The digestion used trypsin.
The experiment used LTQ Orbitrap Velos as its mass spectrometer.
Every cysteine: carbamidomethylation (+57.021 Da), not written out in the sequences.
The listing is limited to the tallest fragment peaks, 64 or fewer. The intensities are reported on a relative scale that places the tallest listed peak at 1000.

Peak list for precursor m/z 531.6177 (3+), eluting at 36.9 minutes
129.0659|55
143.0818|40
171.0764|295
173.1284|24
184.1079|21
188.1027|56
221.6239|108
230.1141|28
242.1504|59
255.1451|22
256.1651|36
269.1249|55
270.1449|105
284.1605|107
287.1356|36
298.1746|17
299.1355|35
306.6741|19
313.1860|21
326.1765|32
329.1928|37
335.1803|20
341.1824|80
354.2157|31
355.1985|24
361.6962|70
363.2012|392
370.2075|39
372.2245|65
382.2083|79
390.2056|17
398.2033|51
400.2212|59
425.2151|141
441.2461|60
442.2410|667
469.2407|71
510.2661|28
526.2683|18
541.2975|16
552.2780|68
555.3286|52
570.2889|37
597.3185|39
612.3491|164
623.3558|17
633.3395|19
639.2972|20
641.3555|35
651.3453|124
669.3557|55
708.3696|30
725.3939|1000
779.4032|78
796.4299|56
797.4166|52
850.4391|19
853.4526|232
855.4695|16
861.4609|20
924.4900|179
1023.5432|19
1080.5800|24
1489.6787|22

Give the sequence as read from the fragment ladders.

The precursor at m/z 531.6177, charge 3+, has a neutral mass of 1591.831 Da.

Series: y; read from: C-terminus; start: water plus a proton (19.018):
y 329.1928: +310.1750 = a gap that this step does not resolve
y 442.2410: +113.0482 = P(+15.99)
y 555.3286: +113.0876 = L/I
y 612.3491: +57.0205 = G
y 725.3939: +113.0448 = P(+15.99)
y 796.4299: +71.0360 = A
y 853.4526: +57.0227 = G
y 924.4900: +71.0374 = A
y 1080.5800: +156.0900 = a gap that fits R, or G + V (order open)
Delta (MH+ - last y): 512.26 = a gap that this step does not resolve

b series | from N-terminus | start H+ (1.007):
b 129.0659: +128.0586 = a gap that fits Q, or A + G (order open)
b 230.1141: +101.0482 = T
b 287.1356: +57.0215 = G
b 400.2212: +113.0856 = L/I
b 570.2889: +170.0677 = a gap that this step does not resolve
b 669.3557: +99.0668 = V
b 797.4166: +128.0609 = a gap that fits Q, or A + G (order open)

b 400.2212 plus y 1080.5800 differs from the neutral mass plus two protons by 113.04 = P(+15.99)
b 570.2889 plus y 1080.5800 differs from the neutral mass plus two protons by 57.02 = G

Sequence with mass gaps: [128.0586 Da]TGLP(ox)GVAGAP(ox)GLP(ox)[310.1750 Da]. Leu and Ile weigh the same, so both are written L.

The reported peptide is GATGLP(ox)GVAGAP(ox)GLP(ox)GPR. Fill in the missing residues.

128.0586 = GA (calculated 128.059)
310.1750 = GPR (calculated 310.175)
Calculated mass 1591.832 Da; observed 1591.831 Da.

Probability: 0.90
Labelled peaks: 129.0659 -> b2, 143.0818 -> internal-P(ox)G-CO, 171.0764 -> internal-P(ox)G, 221.6239 -> y4++, 230.1141 -> b3, 255.1451 -> y2-NH3, 269.1249 -> b4-H2O, 270.1449 -> internal-P(ox)GV, 284.1605 -> internal-GLP(ox), 287.1356 -> b4, 299.1355 -> internal-GAP(ox)G, 306.6741 -> y6++, 329.1928 -> y3, 341.1824 -> internal-GLP(ox)G, 355.1985 -> internal-AP(ox)GL, 363.2012 -> y7++, 372.2245 -> a5, 382.2083 -> b5-H2O, 390.2056 -> y8-NH3++, 398.2033 -> internal-P(ox)GVAG, 400.2212 -> b5, 425.2151 -> y4-NH3, 442.2410 -> y4, 469.2407 -> internal-P(ox)GVAGA, 552.2780 -> b7-H2O, 555.3286 -> y5, 570.2889 -> b7, 597.3185 -> y13++, 612.3491 -> y6, 651.3453 -> b8-H2O, 669.3557 -> b8, 708.3696 -> y7-NH3, 725.3939 -> y7, 779.4032 -> b10-H2O, 796.4299 -> y8, 797.4166 -> b10, 850.4391 -> b11-H2O, 853.4526 -> y9, 924.4900 -> y10, 1080.5800 -> y12